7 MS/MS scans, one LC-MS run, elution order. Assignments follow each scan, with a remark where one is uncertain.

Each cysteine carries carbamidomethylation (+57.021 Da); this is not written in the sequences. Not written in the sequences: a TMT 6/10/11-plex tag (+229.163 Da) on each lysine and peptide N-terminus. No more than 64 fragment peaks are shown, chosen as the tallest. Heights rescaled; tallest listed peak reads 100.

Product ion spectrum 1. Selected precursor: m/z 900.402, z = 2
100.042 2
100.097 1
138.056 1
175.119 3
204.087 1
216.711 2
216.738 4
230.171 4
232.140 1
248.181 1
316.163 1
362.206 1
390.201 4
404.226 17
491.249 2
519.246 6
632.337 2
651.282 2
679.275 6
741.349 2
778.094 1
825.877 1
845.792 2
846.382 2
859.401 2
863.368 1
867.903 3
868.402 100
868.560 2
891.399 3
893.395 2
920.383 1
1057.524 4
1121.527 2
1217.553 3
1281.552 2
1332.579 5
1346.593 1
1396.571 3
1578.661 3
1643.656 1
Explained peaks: 175.119 [y1 +R], 232.140 [y2 +G], 404.226 [y4 +AT], 632.337 [y6 +LD], 1121.527 [y11], 390.201 [b1 +C], 519.246 [b2 +E], 679.275 [b3 +C], 863.368 [b5 +PS], 920.383 [b6 +G], 1281.552 [b9 +M(+15.99)TL], 1396.571 [b10 +D], 316.163 [y3-NH3], 1057.524 [y11-CH4SO], 1217.553 [y12-CH4SO], 1332.579 [b10-CH4SO], 362.206 [a1], 491.249 [a2], 651.282 [a3], 868.402 [precursor-CH4SO++], 891.399 [precursor-H2O++], 230.171 [intact tag]
Assignment: CECPSGM(+15.99)TLDATGR (prob. 0.99)
Molecular formula: C67[13C]4H119N20[15N]O27S3; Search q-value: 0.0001

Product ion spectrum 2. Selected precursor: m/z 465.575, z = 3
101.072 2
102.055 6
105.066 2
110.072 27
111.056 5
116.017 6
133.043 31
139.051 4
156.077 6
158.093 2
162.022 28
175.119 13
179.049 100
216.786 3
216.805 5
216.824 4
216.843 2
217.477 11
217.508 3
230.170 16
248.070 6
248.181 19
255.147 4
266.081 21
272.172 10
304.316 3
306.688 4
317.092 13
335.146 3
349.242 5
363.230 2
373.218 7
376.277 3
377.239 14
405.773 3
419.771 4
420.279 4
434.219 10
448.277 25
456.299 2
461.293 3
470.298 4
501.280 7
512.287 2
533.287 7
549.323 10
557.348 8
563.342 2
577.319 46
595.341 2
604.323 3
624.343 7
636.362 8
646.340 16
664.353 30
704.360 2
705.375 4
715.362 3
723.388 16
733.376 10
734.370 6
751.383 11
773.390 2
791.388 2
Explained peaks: 175.119 [y1 +R], 335.146 [y2 +C], 434.219 [y3 +V], 533.287 [y4 +V], 604.323 [y5 +A], 704.360 [b5], 791.388 [b6 +S], 158.093 [y1-NH3], 773.390 [b6-H2O], 133.043 [immonium C(cam)], 230.170 [intact tag]
Assignment: ICSGGSAVVCR (prob. 0.90)
Molecular formula: C53[13C]4H100N17[15N]O18S2; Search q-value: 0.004

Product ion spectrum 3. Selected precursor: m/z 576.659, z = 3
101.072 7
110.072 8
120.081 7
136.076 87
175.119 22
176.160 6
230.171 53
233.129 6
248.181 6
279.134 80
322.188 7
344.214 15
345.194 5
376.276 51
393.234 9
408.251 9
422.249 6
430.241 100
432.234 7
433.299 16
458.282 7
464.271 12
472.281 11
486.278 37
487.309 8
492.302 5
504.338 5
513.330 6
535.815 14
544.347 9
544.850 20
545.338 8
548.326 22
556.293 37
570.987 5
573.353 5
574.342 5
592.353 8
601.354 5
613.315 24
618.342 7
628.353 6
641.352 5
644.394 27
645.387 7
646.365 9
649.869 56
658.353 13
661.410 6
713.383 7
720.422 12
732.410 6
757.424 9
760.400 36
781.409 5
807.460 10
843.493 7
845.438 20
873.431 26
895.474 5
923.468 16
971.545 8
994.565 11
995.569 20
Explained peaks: 175.119 [y1 +R], 430.241 [y4 +PAS], 658.353 [y6 +LD], 757.424 [y7 +V], 843.493 [b6], 422.249 [b6++], 971.545 [b7 +Q], 486.278 [b7++], 535.815 [b8++ +V], 592.353 [b9++ +L], 649.869 [b10++ +D], 641.352 [b4-H2O], 713.383 [b5-NH3], 570.987 [precursor-NH3+++], 101.072 [immonium Q], 230.171 [intact tag]
Assignment: RSEGALQVLDPASR (prob. 0.90)
Molecular formula: C70[13C]4H127N22[15N]O24; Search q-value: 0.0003

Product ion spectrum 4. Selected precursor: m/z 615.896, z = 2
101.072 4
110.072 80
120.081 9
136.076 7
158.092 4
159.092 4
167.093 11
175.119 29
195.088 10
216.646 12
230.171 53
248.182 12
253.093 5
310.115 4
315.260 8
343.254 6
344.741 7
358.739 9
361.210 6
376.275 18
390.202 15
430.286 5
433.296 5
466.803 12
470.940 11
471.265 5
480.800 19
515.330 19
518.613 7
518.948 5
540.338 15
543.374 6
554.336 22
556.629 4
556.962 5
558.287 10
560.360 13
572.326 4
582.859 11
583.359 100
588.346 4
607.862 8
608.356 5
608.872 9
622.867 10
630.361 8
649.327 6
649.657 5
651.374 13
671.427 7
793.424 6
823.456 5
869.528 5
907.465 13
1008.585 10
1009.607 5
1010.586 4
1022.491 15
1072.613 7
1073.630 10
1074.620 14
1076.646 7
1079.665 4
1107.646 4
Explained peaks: 376.275 [y1 +K], 560.360 [y3 +PS], 430.286 [b2 +SL], 543.374 [b3 +L], 671.427 [b4 +Q], 101.072 [immonium Q], 230.171 [intact tag]
Assignment: SLLQPSK (prob. 0.85)
Molecular formula: C50[13C]8H101N11[15N]2O15; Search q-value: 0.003
Likely co-fragmented peptide: KEPFFHGHDNYDQLVR (4+), giving 175.119 [y1], 515.330 [y4], 630.361 [y5], 793.424 [y6], 907.465 [y7], 1022.491 [y8]

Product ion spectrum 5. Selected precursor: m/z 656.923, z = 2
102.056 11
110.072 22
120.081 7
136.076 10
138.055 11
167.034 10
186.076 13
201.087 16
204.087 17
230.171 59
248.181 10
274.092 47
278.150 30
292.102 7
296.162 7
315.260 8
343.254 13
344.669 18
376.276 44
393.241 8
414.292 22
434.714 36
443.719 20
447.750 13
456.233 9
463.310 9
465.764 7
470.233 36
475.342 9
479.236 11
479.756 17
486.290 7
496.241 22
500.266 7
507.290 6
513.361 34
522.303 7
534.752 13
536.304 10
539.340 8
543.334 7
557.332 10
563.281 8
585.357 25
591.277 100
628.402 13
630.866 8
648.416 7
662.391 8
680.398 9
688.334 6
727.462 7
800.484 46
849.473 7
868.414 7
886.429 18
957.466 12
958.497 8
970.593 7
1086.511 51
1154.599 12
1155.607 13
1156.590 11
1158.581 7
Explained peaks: 376.276 [y1 +K], 475.342 [y2 +V], 800.484 [y5 +PNN], 970.593 [y7 +AV], 343.254 [b1 +I], 414.292 [b2 +A], 513.361 [b3 +V], 315.260 [a1], 648.416 [precursor-NH3++], 230.171 [intact tag]
Assignment: IAVPNNVK (prob. 0.90)
Molecular formula: C54[13C]8H107N13[15N]2O15; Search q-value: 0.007

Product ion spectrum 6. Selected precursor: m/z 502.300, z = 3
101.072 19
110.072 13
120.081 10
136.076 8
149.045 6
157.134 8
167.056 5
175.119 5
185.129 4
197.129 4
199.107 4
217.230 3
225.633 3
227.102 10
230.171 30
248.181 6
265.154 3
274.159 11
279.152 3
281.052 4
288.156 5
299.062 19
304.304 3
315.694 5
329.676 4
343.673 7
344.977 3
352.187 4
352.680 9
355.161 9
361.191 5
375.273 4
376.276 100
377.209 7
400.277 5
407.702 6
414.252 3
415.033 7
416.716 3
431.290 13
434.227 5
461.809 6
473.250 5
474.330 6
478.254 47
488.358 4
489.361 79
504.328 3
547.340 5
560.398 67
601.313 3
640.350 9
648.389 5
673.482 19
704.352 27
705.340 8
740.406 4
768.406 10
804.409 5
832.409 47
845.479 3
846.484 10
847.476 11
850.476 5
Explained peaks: 376.276 [y1 +K], 489.361 [y2 +I], 560.398 [y3 +A], 673.482 [y4 +L], 377.209 [b1 +M(+15.99)], 478.254 [b2 +T], 704.352 [b4 +PE], 832.409 [b5 +Q], 640.350 [b4-CH4SO], 768.406 [b5-CH4SO], 804.409 [a5], 157.134 [LA-CO internal], 185.129 [LA internal], 199.107 [TP internal], 227.102 [PE internal], 355.161 [PEQ internal], 101.072 [immonium Q], 230.171 [intact tag]
Assignment: M(+15.99)TPEQLAIK (prob. 0.99)
Molecular formula: C61[13C]8H119N13[15N]2O19S; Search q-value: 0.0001

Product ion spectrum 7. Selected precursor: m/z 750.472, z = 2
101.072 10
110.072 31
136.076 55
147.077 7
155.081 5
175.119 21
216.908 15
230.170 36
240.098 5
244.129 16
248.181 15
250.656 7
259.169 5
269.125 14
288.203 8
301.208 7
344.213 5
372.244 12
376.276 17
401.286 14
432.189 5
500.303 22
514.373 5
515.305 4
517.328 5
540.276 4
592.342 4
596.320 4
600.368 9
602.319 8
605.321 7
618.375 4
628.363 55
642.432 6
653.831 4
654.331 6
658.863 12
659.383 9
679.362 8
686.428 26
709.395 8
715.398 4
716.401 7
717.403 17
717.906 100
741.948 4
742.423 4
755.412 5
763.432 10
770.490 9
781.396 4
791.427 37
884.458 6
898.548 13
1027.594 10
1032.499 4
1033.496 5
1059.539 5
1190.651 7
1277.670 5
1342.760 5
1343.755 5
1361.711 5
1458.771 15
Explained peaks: 175.119 [y1 +R], 288.203 [y2 +I], 401.286 [y3 +L], 514.373 [y4 +L], 642.432 [y5 +Q], 101.072 [immonium Q], 230.170 [intact tag]
Assignment: TERQIQLLIR isolated at M+1 (prob. 0.75); RRFPEALLLR (prob. 0.10)
More than one sequence is compatible with the scan.

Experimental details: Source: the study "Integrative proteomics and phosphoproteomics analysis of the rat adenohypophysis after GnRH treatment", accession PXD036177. In terms of species, the sample is from Rattus norvegicus. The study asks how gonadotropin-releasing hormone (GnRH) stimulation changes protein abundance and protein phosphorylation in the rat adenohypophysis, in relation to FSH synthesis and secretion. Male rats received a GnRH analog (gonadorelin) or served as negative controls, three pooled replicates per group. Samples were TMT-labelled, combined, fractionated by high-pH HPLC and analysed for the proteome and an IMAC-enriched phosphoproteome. The sample: material: adenohypophysis; multiplexed conditions: negative control and GnRH (gonadorelin) treated. For digestion, trypsin was used. Note that the data were acquired on Q Exactive HF with HCD fragmentation.